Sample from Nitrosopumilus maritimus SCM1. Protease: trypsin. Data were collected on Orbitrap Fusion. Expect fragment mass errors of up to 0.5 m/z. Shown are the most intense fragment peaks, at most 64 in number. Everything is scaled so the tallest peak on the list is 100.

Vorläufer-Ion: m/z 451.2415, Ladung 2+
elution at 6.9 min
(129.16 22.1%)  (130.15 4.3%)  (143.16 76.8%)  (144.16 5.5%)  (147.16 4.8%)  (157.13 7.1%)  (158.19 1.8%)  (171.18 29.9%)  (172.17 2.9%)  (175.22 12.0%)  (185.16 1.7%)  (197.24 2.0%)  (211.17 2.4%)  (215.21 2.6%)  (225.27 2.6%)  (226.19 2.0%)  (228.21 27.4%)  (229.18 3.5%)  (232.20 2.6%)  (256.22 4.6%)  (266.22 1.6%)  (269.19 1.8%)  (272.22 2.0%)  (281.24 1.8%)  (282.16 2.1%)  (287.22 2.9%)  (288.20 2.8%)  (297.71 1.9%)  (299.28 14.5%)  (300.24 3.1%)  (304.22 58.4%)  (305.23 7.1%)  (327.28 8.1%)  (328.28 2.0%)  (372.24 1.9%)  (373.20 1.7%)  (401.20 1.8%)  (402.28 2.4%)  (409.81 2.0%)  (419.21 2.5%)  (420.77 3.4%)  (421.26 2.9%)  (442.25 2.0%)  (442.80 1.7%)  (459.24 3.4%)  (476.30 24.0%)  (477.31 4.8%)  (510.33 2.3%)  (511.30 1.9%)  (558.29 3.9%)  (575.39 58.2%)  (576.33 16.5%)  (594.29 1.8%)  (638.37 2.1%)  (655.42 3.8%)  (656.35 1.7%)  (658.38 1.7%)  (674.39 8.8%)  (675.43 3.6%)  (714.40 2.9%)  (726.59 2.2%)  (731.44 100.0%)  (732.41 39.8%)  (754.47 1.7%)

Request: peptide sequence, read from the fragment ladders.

Converting the precursor at m/z 451.2415 (2+) to neutral mass gives 900.468 Da.

y ladder from the C-terminus, baseline water + proton = 19.018:
y1 175.22: +156.20 = R
y2 304.22: +129.00 = E
y3 419.21: +114.99 = D
y4 476.30: +57.09 = G
y5 575.39: +99.09 = V
y6 674.39: +99.00 = V
y7 731.44: +57.05 = G
Mass difference, last y ion to MH+: 170.04 = perhaps A + V, or G + L/I (order unknown)

The b series goes from the N-terminus, and its starting value is a proton (1.007):
b2 171.18: +170.17 = perhaps A + V, or G + L/I (order unknown)
b3 228.21: +57.03 = G
b4 327.28: +99.07 = V

Together the steps give [170.17 Da]GVVGDER, with each open stretch written as its mass.

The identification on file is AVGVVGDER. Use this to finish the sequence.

AV accounts for the 170.17 gap (calc. 170.106).
Peptide mass: 900.466 Da (calculated).

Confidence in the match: firm, 99%
Explained peaks: {"y1": 175.22, "y2": 304.22, "y3": 419.21, "y4": 476.30, "y5": 575.39, "y6": 674.39, "y7": 731.44, "b2": 171.18, "b3": 228.21, "b4": 327.28, "y1-H2O": 157.13, "y2-NH3": 287.22, "y3-NH3": 402.28, "y4-NH3": 459.24, "y5-NH3": 558.29, "y7-NH3": 714.40, "a2": 143.16, "a4": 299.28, "y4 13C": 477.31, "y5 13C": 576.33, "y6 13C": 675.43, "y7 13C": 732.41}